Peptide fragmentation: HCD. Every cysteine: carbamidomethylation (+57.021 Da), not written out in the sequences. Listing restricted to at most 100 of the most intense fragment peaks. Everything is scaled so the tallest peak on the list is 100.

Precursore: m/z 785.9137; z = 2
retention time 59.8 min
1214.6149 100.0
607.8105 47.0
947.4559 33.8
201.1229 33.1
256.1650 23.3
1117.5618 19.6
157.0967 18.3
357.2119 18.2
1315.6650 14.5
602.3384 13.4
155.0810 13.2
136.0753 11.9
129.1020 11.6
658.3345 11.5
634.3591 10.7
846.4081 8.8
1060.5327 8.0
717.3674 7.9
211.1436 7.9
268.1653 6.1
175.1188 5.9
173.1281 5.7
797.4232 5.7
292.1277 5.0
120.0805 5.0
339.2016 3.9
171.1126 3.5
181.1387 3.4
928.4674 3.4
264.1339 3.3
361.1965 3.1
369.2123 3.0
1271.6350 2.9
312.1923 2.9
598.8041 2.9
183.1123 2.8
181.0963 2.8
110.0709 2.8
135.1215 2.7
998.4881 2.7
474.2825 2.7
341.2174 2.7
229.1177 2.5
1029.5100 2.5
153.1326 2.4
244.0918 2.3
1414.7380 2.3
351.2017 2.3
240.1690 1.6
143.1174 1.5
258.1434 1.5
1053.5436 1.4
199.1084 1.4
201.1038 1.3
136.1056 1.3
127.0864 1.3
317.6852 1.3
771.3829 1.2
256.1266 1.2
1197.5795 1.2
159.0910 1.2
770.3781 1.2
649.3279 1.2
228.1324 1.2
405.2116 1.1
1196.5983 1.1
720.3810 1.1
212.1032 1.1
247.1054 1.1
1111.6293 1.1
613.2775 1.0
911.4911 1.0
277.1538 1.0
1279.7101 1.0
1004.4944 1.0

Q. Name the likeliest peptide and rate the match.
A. {"GVVTPGITEDQLWR": "99%"}

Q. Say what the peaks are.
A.
- 127.09: internal PG-CO
- 129.10: a(2)
- 143.12: internal GI-CO
- 155.08: internal PG
- 157.10: b(2)
- 159.09: Imm-W
- 171.11: internal GI
- 173.13: internal VT-CO
- 175.12: y(1)
- 181.10: internal TP-H2O
- 183.11: internal VT-H2O
- 199.11: internal TP
- 201.12: internal VT
- 244.09: internal DQ
- 256.13: internal TPG
- 256.17: b(3)
- 268.17: internal PGI
- 339.20: b(4)-H2O
- 357.21: b(4)
- 361.20: y(2)
- 369.21: internal TPGI
- 474.28: y(3)
- 598.80: y(10)-H2O++
- 602.34: y(4)
- 607.81: y(10)++
- 613.28: internal PGITED
- 649.33: y(11)-H2O++
- 658.33: y(11)++
- 717.37: y(5)
- 846.41: y(6)
- 947.46: y(7)
- 1060.53: y(8)
- 1117.56: y(9)
- 1196.60: y(10)-H2O
- 1197.58: y(10)-NH3
- 1214.61: y(10)
- 1315.67: y(11)
- 1414.74: y(12)